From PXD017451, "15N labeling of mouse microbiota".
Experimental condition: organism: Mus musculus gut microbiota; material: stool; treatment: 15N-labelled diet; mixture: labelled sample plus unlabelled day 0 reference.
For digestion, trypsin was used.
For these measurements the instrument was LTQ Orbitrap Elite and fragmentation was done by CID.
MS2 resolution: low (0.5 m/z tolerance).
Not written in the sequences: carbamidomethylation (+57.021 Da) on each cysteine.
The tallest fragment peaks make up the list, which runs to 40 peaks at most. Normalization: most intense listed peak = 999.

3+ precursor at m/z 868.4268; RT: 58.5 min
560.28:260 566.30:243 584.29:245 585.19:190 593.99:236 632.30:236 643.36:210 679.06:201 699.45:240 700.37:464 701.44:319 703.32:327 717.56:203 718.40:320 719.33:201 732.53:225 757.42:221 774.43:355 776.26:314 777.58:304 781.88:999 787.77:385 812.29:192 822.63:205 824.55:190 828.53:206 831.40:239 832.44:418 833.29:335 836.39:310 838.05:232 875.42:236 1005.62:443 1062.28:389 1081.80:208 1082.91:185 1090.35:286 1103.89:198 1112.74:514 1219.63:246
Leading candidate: LEHTINNLDNVVENTTAAESQIR + a sodium ion in place of a proton (+21.982 Da) (site open)
Confidence: high, 90%
Next best: none
Precursor neutral mass: 2602.259 Da
Peaks accounted for: y5 632.30, y6 703.32, y7 774.43, y8 875.42, y11 1219.63, y18^2 1005.62, y19^2 1062.28, y20^2 1112.74, y21^3 787.77, b10^2 593.99, b11^2 643.36, a5 566.30